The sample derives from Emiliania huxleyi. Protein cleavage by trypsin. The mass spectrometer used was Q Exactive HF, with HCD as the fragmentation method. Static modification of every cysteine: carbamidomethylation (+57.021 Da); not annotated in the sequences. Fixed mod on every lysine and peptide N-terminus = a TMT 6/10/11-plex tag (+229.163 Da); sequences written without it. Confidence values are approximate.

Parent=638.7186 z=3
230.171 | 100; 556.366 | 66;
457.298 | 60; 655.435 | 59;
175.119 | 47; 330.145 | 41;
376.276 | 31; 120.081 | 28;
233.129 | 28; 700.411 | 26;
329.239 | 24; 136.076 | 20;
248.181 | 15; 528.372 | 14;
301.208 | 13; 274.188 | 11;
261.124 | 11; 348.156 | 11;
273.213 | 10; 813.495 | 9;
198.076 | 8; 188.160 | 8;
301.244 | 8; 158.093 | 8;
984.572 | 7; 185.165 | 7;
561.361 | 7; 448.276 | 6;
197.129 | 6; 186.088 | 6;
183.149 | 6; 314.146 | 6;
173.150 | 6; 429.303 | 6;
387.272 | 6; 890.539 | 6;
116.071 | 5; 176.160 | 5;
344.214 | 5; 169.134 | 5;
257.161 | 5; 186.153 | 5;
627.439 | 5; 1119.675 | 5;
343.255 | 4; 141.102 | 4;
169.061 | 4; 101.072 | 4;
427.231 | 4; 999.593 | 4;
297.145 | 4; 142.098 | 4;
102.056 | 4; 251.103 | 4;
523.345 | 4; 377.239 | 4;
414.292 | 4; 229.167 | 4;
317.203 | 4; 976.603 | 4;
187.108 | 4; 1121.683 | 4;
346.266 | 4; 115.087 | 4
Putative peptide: VQVVPYSVLGQQLVR
Conf.: 99%
Other possibilities: nothing close
Modified residues: only the fixed ones | Molecular formula: C85[13C]4H149N22[15N]O23 | Share of listed intensity explained: 73% | Backbone bonds with an ion: 10 of 14 | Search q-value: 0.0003
Peak assignments: 230.171 (intact tag), 556.366 (b3), 457.298 (b2), 655.435 (b4), 175.119 (y1), 330.145 (internal PYS-H2O), 233.129 (internal PY-CO), 700.411 (y6), 329.239 (b1), 136.076 (imm. Y), 528.372 (a3), 274.188 (y2), 261.124 (internal PY), 348.156 (internal PYS), 813.495 (y7), 301.244 (a1), 158.093 (y1-NH3), 984.572 (b7-H2O), 448.276 (y8-NH3^2+), 197.129 (internal VP), 186.088 (internal GQ), 314.146 (internal GQQ), 429.303 (a2), 387.272 (y3), 169.134 (internal VP-CO), 257.161 (y2-NH3), 627.439 (a4), 101.072 (imm. Q), 427.231 (internal LGQQ), 999.593 (y9), 251.103 (internal YS), 187.108 (internal SV)